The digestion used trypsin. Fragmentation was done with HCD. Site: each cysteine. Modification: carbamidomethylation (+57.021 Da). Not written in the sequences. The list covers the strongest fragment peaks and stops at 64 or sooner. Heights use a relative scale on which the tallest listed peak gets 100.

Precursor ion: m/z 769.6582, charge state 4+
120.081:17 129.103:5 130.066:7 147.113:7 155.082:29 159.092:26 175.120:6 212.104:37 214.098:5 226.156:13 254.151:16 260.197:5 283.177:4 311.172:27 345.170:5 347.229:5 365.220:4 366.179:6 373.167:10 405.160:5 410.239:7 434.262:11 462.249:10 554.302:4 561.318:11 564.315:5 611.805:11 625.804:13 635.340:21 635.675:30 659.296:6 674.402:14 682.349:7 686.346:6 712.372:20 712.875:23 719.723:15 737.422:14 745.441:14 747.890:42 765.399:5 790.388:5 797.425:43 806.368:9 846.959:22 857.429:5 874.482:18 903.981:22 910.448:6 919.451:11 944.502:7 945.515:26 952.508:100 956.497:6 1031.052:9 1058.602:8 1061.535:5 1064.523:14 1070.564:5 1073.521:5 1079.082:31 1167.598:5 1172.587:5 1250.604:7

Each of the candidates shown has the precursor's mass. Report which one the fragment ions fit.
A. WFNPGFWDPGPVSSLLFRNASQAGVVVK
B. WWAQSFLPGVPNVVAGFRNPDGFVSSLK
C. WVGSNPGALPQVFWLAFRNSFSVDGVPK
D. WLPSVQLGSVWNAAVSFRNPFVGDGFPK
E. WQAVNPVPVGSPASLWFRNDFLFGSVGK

B, WWAQSFLPGVPNVVAGFRNPDGFVSSLK. Per candidate, the matched b and y ions number 1 for A, 20 for B, 2 for C, 1 for D and 1 for E.

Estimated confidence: 0.90
Peak assignments: y1 +K (147.113), y2 +L (260.197), y3 +S (347.229), y4 +S (434.262), y7 +GFV (737.422), y13(2+) (712.372), y14(2+) +A (747.890), y15(2+) +V (797.425), y16(2+) +V (846.959), y17(2+) +N (903.981), y18(2+) +P (952.508), y18(3+) (635.340), y21(2+) +PGV (1079.082), y21(3+) (719.723), b2 +WW (373.167), b5 +AQS (659.296), b6 +F (806.368), b7 +L (919.451), b9 +PG (1073.521), b10 +V (1172.587), y1-18 (129.103), y21-17(2+) (1070.564), a2 (345.170), p-17(4+) (765.399), internal-PG (155.082), internal-PN (212.104), internal-PGV (254.151), internal-VPN (311.172), internal-VPNV (410.239), internal-PGVPNV (564.315), Imm-F (120.081), Imm-W (159.092), y18(3+) isotope (635.675), y13(2+) isotope (712.875)